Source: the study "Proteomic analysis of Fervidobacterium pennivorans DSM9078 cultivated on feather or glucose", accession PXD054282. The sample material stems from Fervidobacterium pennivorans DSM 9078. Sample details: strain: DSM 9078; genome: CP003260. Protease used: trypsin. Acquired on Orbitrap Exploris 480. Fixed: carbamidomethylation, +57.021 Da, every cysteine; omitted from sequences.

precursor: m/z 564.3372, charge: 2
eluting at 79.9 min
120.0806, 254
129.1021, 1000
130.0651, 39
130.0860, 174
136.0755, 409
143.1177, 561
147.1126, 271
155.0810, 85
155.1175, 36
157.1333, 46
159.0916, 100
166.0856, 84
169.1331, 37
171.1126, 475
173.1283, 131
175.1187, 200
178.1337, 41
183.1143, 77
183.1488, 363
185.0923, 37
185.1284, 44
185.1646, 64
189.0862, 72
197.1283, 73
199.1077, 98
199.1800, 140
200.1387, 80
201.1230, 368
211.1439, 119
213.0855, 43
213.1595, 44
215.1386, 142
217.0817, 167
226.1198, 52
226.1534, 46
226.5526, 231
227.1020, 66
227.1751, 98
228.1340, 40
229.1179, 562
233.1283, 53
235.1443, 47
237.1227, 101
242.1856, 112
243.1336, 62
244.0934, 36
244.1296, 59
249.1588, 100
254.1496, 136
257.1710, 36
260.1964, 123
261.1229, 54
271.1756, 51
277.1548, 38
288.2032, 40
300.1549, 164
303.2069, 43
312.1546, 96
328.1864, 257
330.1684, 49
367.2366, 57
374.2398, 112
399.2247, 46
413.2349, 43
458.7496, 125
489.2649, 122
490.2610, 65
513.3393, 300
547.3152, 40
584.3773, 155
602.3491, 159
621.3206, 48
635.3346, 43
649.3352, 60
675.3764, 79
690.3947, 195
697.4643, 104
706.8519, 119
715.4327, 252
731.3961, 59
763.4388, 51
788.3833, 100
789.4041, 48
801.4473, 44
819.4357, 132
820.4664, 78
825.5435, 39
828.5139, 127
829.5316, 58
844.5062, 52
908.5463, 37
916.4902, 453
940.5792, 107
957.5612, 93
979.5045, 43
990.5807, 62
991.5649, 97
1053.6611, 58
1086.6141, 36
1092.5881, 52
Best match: GLEILIDAGVK
P(correct): 99%
Monoisotopic mass: 1126.6598 Da | Cleavages seen: 7 of 10 | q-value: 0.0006 | Protein: AICAR transformylase/IMP cyclohydrolase PurH (Ferpe_1967, H9UES2) | Location: 262-272 | Organism: Fervidobacterium pennivorans | Order not fixed by the main ion series: G1-L2, A8-V10
Ions assigned: y1 = 147.1126, y4 = 374.2398, y5 = 489.2649, y6 = 602.3491, y7 = 715.4327, y8 = 828.5139, y9 = 957.5612, b2 = 171.1126, b3 = 300.1549, b4 = 413.2349, y1-H2O = 129.1021, y1-NH3 = 130.0860, a2 = 143.1177, int. AGV = 228.1340, int. DAG = 244.0934